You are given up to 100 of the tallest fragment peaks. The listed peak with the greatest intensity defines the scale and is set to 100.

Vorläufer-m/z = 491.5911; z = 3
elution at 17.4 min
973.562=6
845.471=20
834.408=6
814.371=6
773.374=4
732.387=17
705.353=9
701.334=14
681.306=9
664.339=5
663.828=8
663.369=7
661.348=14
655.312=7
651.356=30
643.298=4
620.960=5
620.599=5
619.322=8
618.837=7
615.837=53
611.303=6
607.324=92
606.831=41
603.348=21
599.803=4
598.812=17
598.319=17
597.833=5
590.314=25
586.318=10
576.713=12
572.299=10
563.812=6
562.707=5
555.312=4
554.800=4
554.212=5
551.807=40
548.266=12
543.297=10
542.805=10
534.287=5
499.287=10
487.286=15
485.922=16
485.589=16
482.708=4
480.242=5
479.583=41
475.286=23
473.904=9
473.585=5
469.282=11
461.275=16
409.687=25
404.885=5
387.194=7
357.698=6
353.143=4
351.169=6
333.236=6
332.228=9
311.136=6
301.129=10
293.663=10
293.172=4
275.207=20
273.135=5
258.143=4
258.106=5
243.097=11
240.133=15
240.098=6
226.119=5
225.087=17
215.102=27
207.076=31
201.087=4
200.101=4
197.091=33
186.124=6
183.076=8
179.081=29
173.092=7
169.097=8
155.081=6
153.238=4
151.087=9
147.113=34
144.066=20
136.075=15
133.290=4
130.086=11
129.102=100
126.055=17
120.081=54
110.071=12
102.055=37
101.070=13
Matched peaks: y1 +K at 147.113, y2 +K at 275.207, y4 +AE at 475.286, y5 +Q at 603.348, y6 +E at 732.387, y7 +L at 845.471, y8 +K at 973.562, y8^2 at 487.286, y9^2 +E at 551.807, y10^2 +Q at 615.837, y11^2 +A at 651.356, b2 +[+42.0106]-EA at 243.097, b11^2 at 663.828, y1-18 at 129.102, y1-17 at 130.086, y5-17 at 586.318, y5-18^2 at 293.172, y5-17^2 at 293.663, y9-18^2 at 542.805, y9-17^2 at 543.297, y10-18^2 at 606.831, y10-17^2 at 607.324, b2-18 at 225.087, b3-18 at 353.143, b11-17^2 at 655.312, a1 at 144.066, a2 at 215.102, p-18^3 at 485.589, int AE-28 at 173.092, int AE-18 at 183.076, int AQ at 200.101, int AE at 201.087, int QE-18 at 240.098, int EK-18 at 240.133, int QE at 258.106, int EK at 258.143, int QEKL at 499.287, imm Q at 101.070, imm E at 102.055, p-18^3 M+1 at 485.922
Potential peptides:
  [+42.0106]-EAQEKLEQAEKK (99%)
Elemental formula: C62H105N17O24
Calculated monoisotopic mass: 1471.7518 Da
Precursor error: -0.2 ppm
Explained intensity: 55%
Source protein: Tropomyosin beta chain (TPM2, P07951)
Neutral mass: 1471.751 Da
Residues whose order the peaks leave open: A9-E10

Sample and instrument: The material is from Homo sapiens. The protease used was trypsin. Fragmentation used: HCD.